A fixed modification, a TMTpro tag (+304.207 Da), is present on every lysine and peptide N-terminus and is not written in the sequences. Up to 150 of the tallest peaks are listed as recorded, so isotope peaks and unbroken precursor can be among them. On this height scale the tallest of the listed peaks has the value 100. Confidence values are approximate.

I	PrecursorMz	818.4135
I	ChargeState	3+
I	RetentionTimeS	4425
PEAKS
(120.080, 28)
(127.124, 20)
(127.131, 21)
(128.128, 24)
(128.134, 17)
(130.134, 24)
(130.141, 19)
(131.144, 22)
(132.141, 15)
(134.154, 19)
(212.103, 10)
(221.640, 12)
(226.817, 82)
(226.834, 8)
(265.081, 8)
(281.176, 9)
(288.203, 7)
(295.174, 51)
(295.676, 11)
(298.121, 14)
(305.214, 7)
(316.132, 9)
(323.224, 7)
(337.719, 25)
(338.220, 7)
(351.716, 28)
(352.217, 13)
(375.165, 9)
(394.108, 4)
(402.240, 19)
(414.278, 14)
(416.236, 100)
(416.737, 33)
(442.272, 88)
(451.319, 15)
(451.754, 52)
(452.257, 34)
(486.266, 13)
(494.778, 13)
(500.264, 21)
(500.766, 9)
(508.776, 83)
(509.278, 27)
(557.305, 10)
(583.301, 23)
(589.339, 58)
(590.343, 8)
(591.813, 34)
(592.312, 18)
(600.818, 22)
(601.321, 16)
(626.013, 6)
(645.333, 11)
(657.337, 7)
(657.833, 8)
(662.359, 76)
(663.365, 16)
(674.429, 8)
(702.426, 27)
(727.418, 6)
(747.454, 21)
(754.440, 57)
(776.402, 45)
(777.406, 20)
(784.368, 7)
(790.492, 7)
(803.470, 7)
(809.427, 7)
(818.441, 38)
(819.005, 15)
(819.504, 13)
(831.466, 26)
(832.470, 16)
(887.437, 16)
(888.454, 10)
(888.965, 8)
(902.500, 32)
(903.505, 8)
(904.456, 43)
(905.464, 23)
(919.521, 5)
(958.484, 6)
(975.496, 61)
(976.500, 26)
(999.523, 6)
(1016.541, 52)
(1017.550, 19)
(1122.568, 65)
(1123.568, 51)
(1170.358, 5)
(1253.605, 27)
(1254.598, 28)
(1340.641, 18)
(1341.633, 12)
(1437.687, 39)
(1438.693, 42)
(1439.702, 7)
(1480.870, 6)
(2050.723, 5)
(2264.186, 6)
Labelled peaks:
288.203  y2 +LR
662.359  y5 +PNY
776.402  y6 +N
904.456  y7 +Q
975.496  y8 +A
1122.568  y9 +F
1253.605  y10 +M
1340.641  y11 +S
1437.687  y12 +P
442.272  b1 +H
221.640  b1^2
589.339  b2 +F
295.174  b2^2
702.426  b3 +L
351.716  b3^2
831.466  b4 +E
416.236  b4^2
902.500  b5 +A
451.754  b5^2
1016.541  b6 +N
508.776  b6^2
557.305  b7^2 +P
600.818  b8^2 +S
645.333  y5-NH3
887.437  y7-NH3
999.523  b6-NH3
500.264  b6-NH3^2
591.813  b8-H2O^2
657.337  b9-H2O^2
414.278  a1
674.429  a3
803.470  a4
212.103  internal NP
298.121  internal PSM-H2O
316.132  internal PSM
375.165  internal PNY
120.080  immonium F
305.214  tag ion
127.124  tag reporter
127.131  tag reporter
128.128  tag reporter
128.134  tag reporter
130.134  tag reporter
130.141  tag reporter
131.144  tag reporter
132.141  tag reporter
134.154  tag reporter
295.676  b2^2+i
352.217  b3^2+i
416.737  b4^2+i
452.257  b5^2+i
500.766  b6-NH3^2+i
509.278  b6^2+i
590.343  b2+i
592.312  b8-H2O^2+i
601.321  b8^2+i
663.365  y5+i
777.406  y6+i
832.470  b4+i
903.505  b5+i
905.464  y7+i
976.500  y8+i
1017.550  b6+i
1123.568  y9+i
1254.598  y10+i
1341.633  y11+i
1438.693  y12+i
1439.702  y12+2i
Sequence: HFLEANPSMFAQNPNYLR
Chance of being right: 0.99
Next best: n/a
Mods: only the fixed ones
Elemental formula: C105[13C]7H166N28[15N]2O30S
Precursor mass error: -3.9 ppm
Cleavages seen: 14 of 17
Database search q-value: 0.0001
Precursor neutral mass: 2452.219 Da

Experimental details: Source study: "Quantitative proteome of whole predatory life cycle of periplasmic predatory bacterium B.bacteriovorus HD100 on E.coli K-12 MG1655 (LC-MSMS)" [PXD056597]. The specimen is from Bdellovibrio bacteriovorus HD100. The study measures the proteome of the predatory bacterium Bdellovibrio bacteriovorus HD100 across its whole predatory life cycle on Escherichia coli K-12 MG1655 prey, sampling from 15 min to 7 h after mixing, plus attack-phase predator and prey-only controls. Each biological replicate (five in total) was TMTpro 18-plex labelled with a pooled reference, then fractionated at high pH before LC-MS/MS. The digestion used trypsin. The peptides were measured on Orbitrap Fusion Lumos.